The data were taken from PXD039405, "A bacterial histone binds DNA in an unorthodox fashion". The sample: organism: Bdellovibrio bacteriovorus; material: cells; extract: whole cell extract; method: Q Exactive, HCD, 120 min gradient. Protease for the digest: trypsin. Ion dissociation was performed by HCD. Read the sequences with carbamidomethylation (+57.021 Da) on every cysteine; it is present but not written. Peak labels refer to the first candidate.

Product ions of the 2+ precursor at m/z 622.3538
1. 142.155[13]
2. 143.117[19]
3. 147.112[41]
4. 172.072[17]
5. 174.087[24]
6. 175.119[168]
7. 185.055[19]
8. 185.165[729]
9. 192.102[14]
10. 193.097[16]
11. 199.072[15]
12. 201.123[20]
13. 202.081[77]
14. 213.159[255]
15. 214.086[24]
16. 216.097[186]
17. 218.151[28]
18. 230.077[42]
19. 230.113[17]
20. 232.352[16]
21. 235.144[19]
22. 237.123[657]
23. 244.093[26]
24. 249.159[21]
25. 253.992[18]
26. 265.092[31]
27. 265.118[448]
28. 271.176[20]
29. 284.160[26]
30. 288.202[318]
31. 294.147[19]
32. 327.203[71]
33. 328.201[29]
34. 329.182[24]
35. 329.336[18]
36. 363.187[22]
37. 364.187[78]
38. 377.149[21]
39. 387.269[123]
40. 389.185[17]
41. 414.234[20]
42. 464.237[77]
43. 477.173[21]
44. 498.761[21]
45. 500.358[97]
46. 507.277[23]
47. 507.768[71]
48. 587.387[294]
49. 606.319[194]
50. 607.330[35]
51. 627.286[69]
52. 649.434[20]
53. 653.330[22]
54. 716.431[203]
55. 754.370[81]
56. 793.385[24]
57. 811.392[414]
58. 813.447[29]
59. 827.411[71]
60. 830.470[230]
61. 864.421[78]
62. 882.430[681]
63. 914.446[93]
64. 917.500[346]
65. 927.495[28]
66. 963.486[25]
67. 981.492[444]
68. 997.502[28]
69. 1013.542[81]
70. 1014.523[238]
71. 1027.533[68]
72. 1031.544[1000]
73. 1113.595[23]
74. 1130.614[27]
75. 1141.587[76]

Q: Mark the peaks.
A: 174.087 int NS-CO, 175.119 y1, 185.165 a2, 201.123 int SI, 202.081 int NS, 213.159 b2, 244.093 int NE, 271.176 y2-NH3, 288.202 y2, 327.203 b3, 387.269 y3, 414.234 b4, 500.358 y4, 507.277 y9-H2O²⁺, 507.768 y9-NH3²⁺, 587.387 y5, 716.431 y6, 813.447 y7-NH3, 830.470 y7, 917.500 y8, 1013.542 y9-H2O, 1014.523 y9-NH3, 1031.544 y9, 1113.595 y10-NH3, 1130.614 y10

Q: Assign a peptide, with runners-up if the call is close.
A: LVNSNESIVLR (confidence 99%)
Apparently also in the isolation window: TNLSSLYTSEK [z=2] - 147.112 y1, 216.097 b2, 329.182 b3, 363.187 y3, 464.237 y4, 827.411 y7, 914.446 y8, 1027.533 y9